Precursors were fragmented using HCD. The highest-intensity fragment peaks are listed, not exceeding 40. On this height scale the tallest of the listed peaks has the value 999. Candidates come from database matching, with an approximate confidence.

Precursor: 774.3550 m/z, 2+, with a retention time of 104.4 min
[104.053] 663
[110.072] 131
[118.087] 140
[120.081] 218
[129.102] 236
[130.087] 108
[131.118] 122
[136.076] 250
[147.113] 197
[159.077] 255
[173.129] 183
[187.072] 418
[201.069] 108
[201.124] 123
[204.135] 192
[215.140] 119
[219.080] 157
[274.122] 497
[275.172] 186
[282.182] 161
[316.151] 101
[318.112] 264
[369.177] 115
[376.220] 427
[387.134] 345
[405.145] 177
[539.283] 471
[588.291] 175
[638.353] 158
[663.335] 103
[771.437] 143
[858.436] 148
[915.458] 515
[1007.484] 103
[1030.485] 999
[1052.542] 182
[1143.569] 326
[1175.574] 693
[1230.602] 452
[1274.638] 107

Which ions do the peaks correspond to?
147.113 y1 +K, 204.135 y2 +G, 275.172 y3 +A, 376.220 y4 +T, 539.283 y5 +Y, 638.353 y6 +V, 858.436 y8 +GY, 915.458 y9 +G, 1030.485 y10 +D, 1143.569 y11 +L, 1230.602 y12 +S, 187.072 b2 +DA, 318.112 b3 +M, 405.145 b4 +S, 129.102 y1-H2O, 130.087 y1-NH3, 387.134 b4-H2O, 159.077 a2, 173.129 int(SL-CO), 201.069 int(MS-H2O), 201.124 int(SL), 219.080 int(MS), 316.151 int(SLD), 104.053 imm M, 136.076 imm Y

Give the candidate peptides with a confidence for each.
DAMSLDGGYVYTAGK, 99%

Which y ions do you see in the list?
y1, y2, y3, y4, y5, y6, y8, y9, y10, y11 and y12.

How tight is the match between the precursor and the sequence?
Since the calculated m/z is 774.3560, the error works out to -1.2 ppm.

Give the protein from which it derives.
Lactotransferrin (LTF, P02788), residues 409 to 423.